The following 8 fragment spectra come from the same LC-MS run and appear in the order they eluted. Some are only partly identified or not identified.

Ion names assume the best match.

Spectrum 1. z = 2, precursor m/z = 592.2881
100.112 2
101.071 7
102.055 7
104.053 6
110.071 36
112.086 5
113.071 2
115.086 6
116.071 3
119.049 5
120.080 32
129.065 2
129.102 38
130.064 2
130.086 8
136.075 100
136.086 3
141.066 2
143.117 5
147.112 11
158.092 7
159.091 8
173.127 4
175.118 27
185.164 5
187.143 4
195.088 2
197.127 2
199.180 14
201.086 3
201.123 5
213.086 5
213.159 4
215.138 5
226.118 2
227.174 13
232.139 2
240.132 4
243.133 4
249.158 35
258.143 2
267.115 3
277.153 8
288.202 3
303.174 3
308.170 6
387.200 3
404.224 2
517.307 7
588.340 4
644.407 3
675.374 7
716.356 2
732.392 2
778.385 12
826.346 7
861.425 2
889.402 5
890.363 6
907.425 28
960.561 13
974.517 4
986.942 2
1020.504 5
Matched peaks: 175.118 y1 +R, 303.174 y2 +Q, 404.224 y3 +T, 517.307 y4 +L, 588.340 y5 +A, 675.374 y6 +S, 778.385 y7 +C, 907.425 y8 +E, 1020.504 y9 +L, 277.153 b2 +YL, 158.092 y1-NH3, 387.200 y3-NH3, 889.402 y8-H2O, 249.158 a2, 187.143 int. LT-CO, 197.127 int. LT-H2O, 215.138 int. LT, 243.133 int. LE, 101.071 imm. Q, 102.055 imm. E, 112.086 imm. R-NH3, 136.075 imm. Y
Suggested sequence: YLECSALTQR (prob. 99%)

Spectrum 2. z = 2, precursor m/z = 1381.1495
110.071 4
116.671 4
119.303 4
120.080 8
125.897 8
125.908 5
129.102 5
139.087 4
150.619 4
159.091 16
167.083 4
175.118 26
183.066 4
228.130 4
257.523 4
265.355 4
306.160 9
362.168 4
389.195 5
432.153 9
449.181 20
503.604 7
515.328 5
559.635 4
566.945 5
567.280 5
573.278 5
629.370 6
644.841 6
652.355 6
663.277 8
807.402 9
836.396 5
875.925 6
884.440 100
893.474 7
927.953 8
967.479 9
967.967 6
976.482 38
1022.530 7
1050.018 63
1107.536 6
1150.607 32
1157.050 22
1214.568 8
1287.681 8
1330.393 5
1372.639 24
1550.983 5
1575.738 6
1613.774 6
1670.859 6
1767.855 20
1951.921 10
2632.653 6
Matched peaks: 175.118 y1 +R, 515.328 y4 +NII, 629.370 y5 +N, 893.474 y7 +TY, 1022.530 y8 +E, 1150.607 y9 +K, 1613.774 y14, 807.402 y14^2+, 1767.855 y16 +PG, 884.440 y16^2+, 927.953 y17^2+ +S, 976.482 y18^2+ +P, 1050.018 y19^2+ +F, 1107.536 y20^2+ +D, 1157.050 y21^2+ +V, 1214.568 y22^2+ +D, 449.181 b3 +WFD, 663.277 b5 +VD, 875.925 y16-NH3^2+, 967.479 y18-H2O^2+, 967.967 y18-NH3^2+, 306.160 a2, 1372.639 prec-NH3^2+, 362.168 int. FDV, 389.195 int. PGPH, 573.278 int. PSPGPH, 110.071 imm. H, 120.080 imm. F, 159.091 imm. W
Suggested sequence: WFDVDFPSPGPHGGDKETYNNIIR (prob. 99%)

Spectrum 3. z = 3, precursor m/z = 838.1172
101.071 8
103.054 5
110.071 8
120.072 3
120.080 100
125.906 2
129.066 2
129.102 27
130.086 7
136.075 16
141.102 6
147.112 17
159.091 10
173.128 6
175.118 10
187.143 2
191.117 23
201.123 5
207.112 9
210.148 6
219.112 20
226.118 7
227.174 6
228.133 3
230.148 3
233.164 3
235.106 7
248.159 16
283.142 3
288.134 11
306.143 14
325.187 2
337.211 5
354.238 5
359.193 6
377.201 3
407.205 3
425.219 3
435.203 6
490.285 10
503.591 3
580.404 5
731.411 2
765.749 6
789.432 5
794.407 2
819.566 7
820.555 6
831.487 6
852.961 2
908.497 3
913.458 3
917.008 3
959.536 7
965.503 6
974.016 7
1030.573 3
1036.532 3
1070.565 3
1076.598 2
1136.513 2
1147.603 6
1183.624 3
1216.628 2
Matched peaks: 147.112 y1 +K, 248.159 y2 +T, 377.201 y3 +E, 490.285 y4 +L, 831.487 y7 +NKV, 959.536 y8 +Q, 1216.628 y10 +EQ, 974.016 y16^2+, 1030.573 y17^2+ +I, 1147.603 y19^2+ +SF, 219.112 b2 +FA, 306.143 b3 +S, 908.497 b8, 1036.532 b9 +Q, 1183.624 b10 +F, 129.102 y1-H2O, 130.086 y1-NH3, 230.148 y2-H2O, 359.193 y3-H2O, 1070.565 y9-NH3, 794.407 y13-NH3^2+, 965.503 y16-NH3^2+, 288.134 b3-H2O, 435.203 b4-H2O, 191.117 a2, 207.112 int. SF-CO, 228.133 int. VQ, 235.106 int. SF, 101.071 imm. Q, 120.080 imm. F
Suggested sequence: FASFIDKVQFLEQQNKVLETK (prob. 99%)

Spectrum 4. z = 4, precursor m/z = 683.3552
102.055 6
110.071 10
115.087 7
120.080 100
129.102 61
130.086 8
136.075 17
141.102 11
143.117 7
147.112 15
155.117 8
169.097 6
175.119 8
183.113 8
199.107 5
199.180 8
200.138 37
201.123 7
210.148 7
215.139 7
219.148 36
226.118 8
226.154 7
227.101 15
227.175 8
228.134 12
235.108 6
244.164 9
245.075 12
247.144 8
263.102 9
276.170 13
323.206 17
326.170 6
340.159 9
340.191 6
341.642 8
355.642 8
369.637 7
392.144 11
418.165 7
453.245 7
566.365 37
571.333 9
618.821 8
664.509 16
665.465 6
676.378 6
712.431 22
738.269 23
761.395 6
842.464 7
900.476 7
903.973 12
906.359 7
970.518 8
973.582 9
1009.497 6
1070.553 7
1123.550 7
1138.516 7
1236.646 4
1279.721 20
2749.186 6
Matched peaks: 147.112 y1 +K, 244.164 y2 +P, 566.365 y5 +PPK, 973.582 y8 +FLF, 340.159 b3 +THT, 1009.497 b20^2+, 129.102 y1-H2O, 130.086 y1-NH3, 226.154 y2-H2O, 571.333 y10-H2O^2+, 228.134 int. LGG, 323.206 int. PPK, 102.055 imm. E, 110.071 imm. H, 120.080 imm. F
Suggested sequence: THTCPPCPAPELLGGPSVFLFPPKPK (prob. 60%) or something unlisted (prob. 40%)

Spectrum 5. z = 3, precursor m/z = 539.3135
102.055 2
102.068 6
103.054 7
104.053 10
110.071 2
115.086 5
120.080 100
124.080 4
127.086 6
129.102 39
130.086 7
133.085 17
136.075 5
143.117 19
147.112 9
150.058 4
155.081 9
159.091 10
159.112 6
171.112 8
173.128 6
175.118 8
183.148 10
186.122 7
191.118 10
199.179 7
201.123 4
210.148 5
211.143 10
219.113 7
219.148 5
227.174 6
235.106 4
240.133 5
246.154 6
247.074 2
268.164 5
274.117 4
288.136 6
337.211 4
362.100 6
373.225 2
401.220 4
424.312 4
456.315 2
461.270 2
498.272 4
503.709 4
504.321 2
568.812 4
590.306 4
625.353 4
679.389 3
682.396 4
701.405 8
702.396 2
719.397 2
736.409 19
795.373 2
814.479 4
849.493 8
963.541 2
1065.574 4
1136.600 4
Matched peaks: 147.112 y1 +K, 679.389 y5, 736.409 y6 +G, 849.493 y7 +I, 1065.574 y9 +CI, 1136.600 y10 +A, 568.812 y10^2+, 625.353 y11^2+ +L, 130.086 y1-NH3, 719.397 y6-NH3, 129.102 a2, 268.164 int. GPL, 288.136 int. LAC, 401.220 int. LLAC, 498.272 int. PLLAC, 120.080 imm. F
Suggested sequence: VGPLLACIIGTQFRK (prob. 99%)

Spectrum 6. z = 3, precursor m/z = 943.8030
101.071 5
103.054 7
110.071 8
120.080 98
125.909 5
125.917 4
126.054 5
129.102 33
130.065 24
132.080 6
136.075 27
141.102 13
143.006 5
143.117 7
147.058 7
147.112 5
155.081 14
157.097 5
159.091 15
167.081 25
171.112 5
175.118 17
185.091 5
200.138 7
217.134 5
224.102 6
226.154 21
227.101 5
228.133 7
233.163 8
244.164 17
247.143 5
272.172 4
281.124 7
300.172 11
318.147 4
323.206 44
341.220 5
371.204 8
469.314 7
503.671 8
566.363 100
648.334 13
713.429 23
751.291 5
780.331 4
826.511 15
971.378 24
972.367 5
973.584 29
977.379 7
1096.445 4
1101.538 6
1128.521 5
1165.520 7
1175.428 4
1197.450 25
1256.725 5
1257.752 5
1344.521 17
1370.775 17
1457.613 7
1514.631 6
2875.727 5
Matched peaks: 147.112 y1 +K, 244.164 y2 +P, 469.314 y4 +PK, 566.363 y5 +P, 713.429 y6 +F, 826.511 y7 +L, 973.584 y8 +F, 1256.725 y11 +PSV, 1370.775 y13 +GG, 318.147 b3 +YGP, 129.102 y1-H2O, 226.154 y2-H2O, 143.117 int. LG-CO, 155.081 int. GP, 157.097 int. PS-CO, 167.081 int. PS-H2O, 171.112 int. LG, 185.091 int. PS, 227.101 int. PE, 228.133 int. LGG, 247.143 int. VF, 323.206 int. PPK, 120.080 imm. F, 136.075 imm. Y
Suggested sequence: YGPPCPSCPAPEFLGGPSVFLFPPKPK (prob. 90%)

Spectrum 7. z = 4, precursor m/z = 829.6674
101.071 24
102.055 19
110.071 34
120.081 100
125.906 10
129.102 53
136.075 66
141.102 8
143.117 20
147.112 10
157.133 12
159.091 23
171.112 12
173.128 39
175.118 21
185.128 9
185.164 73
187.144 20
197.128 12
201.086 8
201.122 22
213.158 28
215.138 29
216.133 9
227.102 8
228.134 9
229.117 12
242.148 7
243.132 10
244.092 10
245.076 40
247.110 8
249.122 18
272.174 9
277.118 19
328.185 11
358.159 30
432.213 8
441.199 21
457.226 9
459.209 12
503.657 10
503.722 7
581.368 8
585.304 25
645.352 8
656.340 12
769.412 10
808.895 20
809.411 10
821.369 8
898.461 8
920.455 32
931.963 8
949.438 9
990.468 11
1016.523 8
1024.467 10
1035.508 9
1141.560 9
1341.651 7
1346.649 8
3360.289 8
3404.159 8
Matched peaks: 147.112 y1 +K, 585.304 y4 +YM[+15.9949]K, 656.340 y5 +A, 769.412 y6 +L, 898.461 y7 +E, 1141.560 y9 +NE, 1341.651 y11 +SL, 213.158 b2 +VL, 328.185 b3 +D, 457.226 b4 +E, 129.102 y1-H2O, 185.164 a2, 358.159 int. LDE, 459.209 int. DELT, 101.071 imm. Q, 102.055 imm. E, 136.075 imm. Y
Suggested sequence: VLDELTLSKTDLEM[+15.9949]QIESLNEELAYM[+15.9949]KK (prob. 90%)

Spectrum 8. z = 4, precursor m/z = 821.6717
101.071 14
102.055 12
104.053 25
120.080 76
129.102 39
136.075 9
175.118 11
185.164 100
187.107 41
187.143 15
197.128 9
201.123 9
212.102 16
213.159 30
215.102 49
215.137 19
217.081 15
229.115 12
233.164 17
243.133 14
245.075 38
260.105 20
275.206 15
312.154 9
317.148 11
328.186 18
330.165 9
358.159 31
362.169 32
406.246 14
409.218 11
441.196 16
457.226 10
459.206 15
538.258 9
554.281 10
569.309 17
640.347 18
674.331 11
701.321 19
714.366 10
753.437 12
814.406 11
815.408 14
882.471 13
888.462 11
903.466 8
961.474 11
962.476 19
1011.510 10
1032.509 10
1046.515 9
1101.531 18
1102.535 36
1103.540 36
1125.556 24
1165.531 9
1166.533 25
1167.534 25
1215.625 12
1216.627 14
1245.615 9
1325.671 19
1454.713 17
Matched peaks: 275.206 y2 +KK, 406.246 y3 +M, 569.309 y4 +Y, 640.347 y5 +A, 882.471 y7 +EL, 1011.510 y8 +E, 1125.556 y9 +N, 1325.671 y11 +SL, 1454.713 y12 +E, 213.159 b2 +VL, 328.186 b3 +D, 457.226 b4 +E, 1046.515 b27^3+, 129.102 y1-H2O, 554.281 y9-H2O^2+, 185.164 a2, 312.154 int. TDL-H2O, 330.165 int. TDL, 358.159 int. LDE, 459.206 int. DELT, 101.071 imm. Q, 102.055 imm. E, 104.053 imm. M, 136.075 imm. Y
Suggested sequence: VLDELTLSKTDLEMQIESLNEELAYMKK (prob. 99%)

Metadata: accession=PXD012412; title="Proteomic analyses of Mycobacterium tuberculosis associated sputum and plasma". Species in the dataset: Mycobacterium tuberculosis and Homo sapiens. Proteins were cut into peptides with trypsin. Fragmentation: HCD; instrument: Q Exactive.